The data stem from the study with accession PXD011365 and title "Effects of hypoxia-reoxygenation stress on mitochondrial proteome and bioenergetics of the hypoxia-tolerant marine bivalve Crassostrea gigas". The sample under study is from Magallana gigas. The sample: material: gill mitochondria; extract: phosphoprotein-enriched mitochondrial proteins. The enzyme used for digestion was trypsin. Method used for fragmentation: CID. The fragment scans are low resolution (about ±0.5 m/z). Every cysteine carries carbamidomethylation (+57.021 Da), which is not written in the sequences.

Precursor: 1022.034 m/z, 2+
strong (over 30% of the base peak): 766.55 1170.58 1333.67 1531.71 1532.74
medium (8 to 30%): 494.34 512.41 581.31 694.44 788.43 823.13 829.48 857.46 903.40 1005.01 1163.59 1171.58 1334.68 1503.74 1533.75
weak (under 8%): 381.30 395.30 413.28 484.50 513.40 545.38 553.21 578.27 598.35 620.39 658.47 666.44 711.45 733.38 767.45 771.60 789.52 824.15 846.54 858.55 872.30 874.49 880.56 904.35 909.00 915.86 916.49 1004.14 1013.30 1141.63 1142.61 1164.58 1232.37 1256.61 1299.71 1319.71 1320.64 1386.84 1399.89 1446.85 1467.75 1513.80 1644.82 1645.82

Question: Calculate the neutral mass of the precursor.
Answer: Neutral mass: 2042.053 Da; formula: (m/z − 1.00728) × 2.

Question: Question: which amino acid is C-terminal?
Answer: R = arginine.

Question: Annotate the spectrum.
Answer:
mz,ion
381.30,b4-H2O
484.50,a5
494.34,b5-H2O
512.41,b5
513.40,b5 isotope
581.31,a6
620.39,y5
733.38,y6
766.55,y14++
823.13,y15++
829.48,y7-NH3
846.54,y7
880.56,b9
1163.59,y10
1164.58,y10 isotope
1319.71,y12
1320.64,y12 isotope
1513.80,y14-H2O
1531.71,y14
1532.74,y14 isotope
1644.82,y15
1645.82,y15 isotope

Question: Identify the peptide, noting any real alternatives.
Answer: LVSVIPDGVTTDLLENSDR, secure, 99%

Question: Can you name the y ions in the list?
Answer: y5, y6, y7, y10, y12, y14 and y15.

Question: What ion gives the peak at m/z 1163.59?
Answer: m/z 1163.59 corresponds to y10, i.e. the last 10 residues (TTDLLENSDR), charge 1+.

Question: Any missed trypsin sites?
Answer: No, none.